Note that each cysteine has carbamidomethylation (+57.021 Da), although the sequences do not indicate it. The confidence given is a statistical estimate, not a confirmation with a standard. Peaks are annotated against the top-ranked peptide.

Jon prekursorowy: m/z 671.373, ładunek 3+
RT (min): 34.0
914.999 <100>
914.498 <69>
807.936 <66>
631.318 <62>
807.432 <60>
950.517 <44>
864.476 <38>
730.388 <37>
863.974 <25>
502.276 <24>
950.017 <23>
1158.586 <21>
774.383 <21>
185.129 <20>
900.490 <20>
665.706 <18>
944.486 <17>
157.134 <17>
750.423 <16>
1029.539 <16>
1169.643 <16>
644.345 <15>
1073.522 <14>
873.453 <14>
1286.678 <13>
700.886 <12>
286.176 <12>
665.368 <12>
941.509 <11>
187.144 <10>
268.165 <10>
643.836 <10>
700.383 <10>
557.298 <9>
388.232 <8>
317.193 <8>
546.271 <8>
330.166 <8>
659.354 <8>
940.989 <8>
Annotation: 317.193: y3 +AAR, 388.232: y4 +A, 502.276: y5 +N, 631.318: y6 +E, 730.388: y7 +V, 900.490: y9 +GL, 1029.539: y10 +E, 1158.586: y11 +E, 1286.678: y12 +K, 643.836: y12(2+), 700.383: y13(2+) +I, 807.432: y15(2+) +DV, 863.974: y16(2+) +I, 914.498: y17(2+) +T, 950.017: y18(2+) +A, 185.129: b2 +IA, 286.176: b3 +T, 1169.643: b11, 941.509: y18-NH3(2+), 268.165: b3-H2O, 157.134: a2, 665.368: prec-H2O(3+), 665.706: prec-NH3(3+), 330.166: TID internal, 700.886: y13(2+)+i, 807.936: y15(2+)+i, 864.476: y16(2+)+i, 914.999: y17(2+)+i, 950.517: y18(2+)+i
Peptide call: IATIDVIKEEGLVENAAAR
Est. probability: 99%
Lower-ranked matches: -
Mods: none; Elemental formula: C87H150N24O30; Calculated mass: 2011.0950 Da; Cleavages seen: 15 of 18; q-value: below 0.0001; Taxon: Ferrimicrobium acidiphilum; Order taken from the database: D5-V6, A17-R19

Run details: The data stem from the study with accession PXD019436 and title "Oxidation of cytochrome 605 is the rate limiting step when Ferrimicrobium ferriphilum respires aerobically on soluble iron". Source species: Ferrimicrobium acidiphilum DSM 19497. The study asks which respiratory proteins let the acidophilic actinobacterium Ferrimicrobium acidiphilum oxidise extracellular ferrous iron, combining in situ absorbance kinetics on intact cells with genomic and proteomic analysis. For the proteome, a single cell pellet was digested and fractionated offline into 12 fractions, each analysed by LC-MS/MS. The sample: strain: DSM 19497; material: cells. The digestion used trypsin. Instrument = Orbitrap Fusion; fragmentation = HCD.